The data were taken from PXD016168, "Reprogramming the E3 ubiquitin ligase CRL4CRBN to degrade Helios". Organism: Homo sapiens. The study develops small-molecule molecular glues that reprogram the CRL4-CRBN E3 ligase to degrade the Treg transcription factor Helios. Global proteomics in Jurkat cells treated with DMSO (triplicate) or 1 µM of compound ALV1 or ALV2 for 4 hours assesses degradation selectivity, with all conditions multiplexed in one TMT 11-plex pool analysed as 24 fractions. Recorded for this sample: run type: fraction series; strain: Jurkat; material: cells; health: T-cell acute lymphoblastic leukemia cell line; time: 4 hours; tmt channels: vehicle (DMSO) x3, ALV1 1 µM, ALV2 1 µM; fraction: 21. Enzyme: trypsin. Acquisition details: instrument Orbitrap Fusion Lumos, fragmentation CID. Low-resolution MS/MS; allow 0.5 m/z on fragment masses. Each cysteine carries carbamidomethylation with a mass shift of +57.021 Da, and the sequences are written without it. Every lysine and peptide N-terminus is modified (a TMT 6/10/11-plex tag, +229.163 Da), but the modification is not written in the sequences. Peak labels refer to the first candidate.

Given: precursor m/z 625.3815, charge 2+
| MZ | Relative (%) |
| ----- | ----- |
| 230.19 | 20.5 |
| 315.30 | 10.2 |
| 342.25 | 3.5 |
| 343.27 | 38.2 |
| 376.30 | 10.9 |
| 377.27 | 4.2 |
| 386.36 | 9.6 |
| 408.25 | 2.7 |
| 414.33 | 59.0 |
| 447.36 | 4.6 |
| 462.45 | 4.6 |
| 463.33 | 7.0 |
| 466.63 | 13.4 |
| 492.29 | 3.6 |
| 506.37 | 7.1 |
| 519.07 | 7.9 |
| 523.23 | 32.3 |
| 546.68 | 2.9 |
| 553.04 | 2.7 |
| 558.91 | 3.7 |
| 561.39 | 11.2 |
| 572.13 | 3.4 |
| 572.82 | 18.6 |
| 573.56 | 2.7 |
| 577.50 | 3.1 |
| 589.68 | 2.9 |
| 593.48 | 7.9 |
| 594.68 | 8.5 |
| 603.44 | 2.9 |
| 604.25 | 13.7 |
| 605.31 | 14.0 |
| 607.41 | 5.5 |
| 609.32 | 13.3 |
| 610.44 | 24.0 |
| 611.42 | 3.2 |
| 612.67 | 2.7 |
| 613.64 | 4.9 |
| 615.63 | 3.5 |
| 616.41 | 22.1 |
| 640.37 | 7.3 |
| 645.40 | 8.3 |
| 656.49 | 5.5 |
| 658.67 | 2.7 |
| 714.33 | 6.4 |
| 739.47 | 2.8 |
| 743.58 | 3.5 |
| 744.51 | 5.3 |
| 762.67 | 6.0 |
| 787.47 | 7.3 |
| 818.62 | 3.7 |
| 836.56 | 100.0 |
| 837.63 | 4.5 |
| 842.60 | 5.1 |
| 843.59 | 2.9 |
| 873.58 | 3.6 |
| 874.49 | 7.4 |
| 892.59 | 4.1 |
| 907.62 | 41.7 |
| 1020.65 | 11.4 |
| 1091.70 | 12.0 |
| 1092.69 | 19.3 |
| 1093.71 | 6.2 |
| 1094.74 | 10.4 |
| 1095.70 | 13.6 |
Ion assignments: 376.30 y1; 463.33 y2; 610.44 y3; 739.47 y4; 836.56 y5; 907.62 y6; 343.27 b1; 414.33 b2; 640.37 b4; 787.47 b5; 874.49 b6; 593.48 y3-NH3; 315.30 a1; 386.36 a2; 616.41 prec-H2O++; 611.42 y3 13C; 837.63 y5 13C
Ranked matches: {"LAPEFSK": "very high, 99%"}
Mods: only the fixed ones | Calculated mass: 1248.7484 Da | Precursor mass error: +0.1 ppm | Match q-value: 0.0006 | Measured neutral mass: 1248.748 Da | Order not fixed by the main ion series: none